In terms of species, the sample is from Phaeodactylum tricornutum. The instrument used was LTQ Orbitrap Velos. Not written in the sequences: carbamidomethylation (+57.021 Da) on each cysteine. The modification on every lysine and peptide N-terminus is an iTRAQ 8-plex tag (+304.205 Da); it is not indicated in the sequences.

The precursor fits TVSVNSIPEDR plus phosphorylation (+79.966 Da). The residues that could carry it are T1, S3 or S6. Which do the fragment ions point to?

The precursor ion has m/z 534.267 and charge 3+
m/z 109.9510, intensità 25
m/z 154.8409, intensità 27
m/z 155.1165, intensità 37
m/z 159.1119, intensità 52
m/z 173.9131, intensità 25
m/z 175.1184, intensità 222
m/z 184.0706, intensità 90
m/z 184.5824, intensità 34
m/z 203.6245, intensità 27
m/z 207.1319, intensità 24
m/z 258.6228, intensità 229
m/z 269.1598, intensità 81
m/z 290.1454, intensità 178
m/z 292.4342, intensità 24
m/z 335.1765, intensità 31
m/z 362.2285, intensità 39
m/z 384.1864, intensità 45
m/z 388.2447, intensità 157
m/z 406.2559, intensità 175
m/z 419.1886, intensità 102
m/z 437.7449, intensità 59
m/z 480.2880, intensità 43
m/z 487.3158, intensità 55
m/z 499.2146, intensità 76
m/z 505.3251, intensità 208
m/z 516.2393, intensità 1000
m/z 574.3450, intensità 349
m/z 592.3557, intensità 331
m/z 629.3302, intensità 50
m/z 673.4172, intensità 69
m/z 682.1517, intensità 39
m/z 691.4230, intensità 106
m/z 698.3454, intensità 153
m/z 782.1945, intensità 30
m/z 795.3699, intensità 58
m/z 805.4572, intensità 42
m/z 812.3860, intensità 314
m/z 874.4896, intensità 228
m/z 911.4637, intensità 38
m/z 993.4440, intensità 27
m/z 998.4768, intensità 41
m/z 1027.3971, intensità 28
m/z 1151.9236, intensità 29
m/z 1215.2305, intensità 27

The signal assigned to b3 at 592.3557, b4 at 691.4230 and b5 at 805.4572 is compatible with S6 and not with S3. Judged by b1 at 406.2559, b2 at 505.3251 and b3 at 592.3557, the fit is to S6 and not to T1. Site = S6; peptide = TVSVNS(ph)IPEDR.

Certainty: 99%
Peaks accounted for: y1 = 175.1184; y2 = 290.1454; y3 = 419.1886; y4 = 516.2393; y4 2+ = 258.6228; y5 = 629.3302; b1 = 406.2559; b2 = 505.3251; b3 = 592.3557; b4 = 691.4230; b5 = 805.4572; y4-NH3 = 499.2146; y6-H3PO4 = 698.3454; y7-H3PO4 = 812.3860; y8-H3PO4 = 911.4637; y9-H3PO4 = 998.4768; b2-H2O = 487.3158; b3-H2O = 574.3450; b4-H2O = 673.4172; b6-H3PO4 = 874.4896